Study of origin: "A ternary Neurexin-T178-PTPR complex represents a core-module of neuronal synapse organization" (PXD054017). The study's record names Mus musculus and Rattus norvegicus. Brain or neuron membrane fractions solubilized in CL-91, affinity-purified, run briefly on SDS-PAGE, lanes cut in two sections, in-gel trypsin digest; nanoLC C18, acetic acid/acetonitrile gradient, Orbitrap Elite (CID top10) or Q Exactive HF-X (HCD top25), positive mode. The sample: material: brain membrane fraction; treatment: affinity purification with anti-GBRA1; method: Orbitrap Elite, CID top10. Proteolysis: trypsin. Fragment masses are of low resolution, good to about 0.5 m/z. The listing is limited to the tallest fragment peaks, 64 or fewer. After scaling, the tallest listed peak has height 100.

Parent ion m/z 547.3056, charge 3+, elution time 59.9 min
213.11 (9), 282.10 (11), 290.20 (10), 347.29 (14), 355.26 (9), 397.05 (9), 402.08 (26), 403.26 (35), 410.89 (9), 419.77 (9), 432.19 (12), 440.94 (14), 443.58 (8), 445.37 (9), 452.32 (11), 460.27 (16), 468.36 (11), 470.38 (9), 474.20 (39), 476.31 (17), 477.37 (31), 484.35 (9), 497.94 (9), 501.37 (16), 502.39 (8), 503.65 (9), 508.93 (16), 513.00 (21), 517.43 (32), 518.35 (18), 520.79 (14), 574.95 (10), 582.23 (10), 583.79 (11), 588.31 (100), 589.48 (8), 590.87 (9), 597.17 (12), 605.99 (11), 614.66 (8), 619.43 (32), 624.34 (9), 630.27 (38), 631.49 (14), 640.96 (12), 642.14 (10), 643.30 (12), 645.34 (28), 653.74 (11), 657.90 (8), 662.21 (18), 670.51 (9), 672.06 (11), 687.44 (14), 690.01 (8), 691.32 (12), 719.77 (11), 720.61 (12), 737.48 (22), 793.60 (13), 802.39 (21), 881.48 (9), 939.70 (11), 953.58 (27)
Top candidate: IKIPD[Carbamidomethyl]LTDVNAIDR
Certainty: 0.50
Also possible: [Carbamidomethyl]-IKIPDLTDVNAIDR (prob. 0.15); IK[Carbamidomethyl]IPDLTDVNAIDR (prob. 0.10)
The peaks do not settle the modification site.
Ion assignments (top candidate): 290.20 -> y2 +DR, 403.26 -> y3 +I, 474.20 -> y4 +A, 588.31 -> y5 +N, 687.44 -> y6 +V, 802.39 -> y7 +D, 508.93 -> y9^2+ +LT, 643.30 -> y11^2+ +PD[Carbamidomethyl], 355.26 -> b3 +IKI, 624.34 -> b5 +PD[Carbamidomethyl], 737.48 -> b6 +L, 419.77 -> b7^2+ +T, 953.58 -> b8 +D, 477.37 -> b8^2+, 583.79 -> b10^2+ +VN, 619.43 -> b11^2+ +A, 410.89 -> b7-H2O^2+, 574.95 -> b10-H2O^2+, 452.32 -> b4 or y8^2+, 589.48 -> y5 iso1